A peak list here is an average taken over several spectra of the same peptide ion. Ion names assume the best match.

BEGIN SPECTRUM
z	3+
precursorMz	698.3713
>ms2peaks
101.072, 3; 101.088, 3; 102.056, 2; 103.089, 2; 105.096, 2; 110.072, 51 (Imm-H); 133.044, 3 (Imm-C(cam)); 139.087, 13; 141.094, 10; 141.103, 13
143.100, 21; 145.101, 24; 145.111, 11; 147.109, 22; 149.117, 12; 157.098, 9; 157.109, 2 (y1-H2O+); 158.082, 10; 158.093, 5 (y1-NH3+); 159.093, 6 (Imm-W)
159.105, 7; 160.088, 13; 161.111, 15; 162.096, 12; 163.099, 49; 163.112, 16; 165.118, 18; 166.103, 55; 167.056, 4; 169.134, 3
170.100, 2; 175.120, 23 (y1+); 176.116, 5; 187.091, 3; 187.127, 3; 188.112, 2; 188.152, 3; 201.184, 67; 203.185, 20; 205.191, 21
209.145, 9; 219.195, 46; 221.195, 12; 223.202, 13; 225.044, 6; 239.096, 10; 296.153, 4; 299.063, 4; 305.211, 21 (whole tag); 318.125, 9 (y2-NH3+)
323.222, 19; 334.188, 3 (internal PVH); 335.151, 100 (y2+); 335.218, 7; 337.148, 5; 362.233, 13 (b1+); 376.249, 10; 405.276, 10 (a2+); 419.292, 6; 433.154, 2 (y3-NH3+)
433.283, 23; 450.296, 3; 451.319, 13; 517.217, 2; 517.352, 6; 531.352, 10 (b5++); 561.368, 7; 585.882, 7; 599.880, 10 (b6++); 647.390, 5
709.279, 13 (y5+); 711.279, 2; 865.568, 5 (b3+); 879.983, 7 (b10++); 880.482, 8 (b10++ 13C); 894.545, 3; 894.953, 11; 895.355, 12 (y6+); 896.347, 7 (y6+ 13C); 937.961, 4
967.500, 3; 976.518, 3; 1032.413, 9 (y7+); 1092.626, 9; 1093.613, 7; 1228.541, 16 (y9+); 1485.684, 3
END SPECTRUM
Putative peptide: [iTRAQ8plex]-GAK[iTRAQ8plex]PVHWC[Carbamidomethyl]VDC[Carbamidomethyl]R
Probability correct: 99%
Also possible: none in contention
Theoretical neutral mass: 2092.0920 Da | Explained intensity: 32% | Bonds covered: 7 of 11 | Organism: Escherichia coli

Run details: Derived from Escherichia coli. Fragmentation | HCD.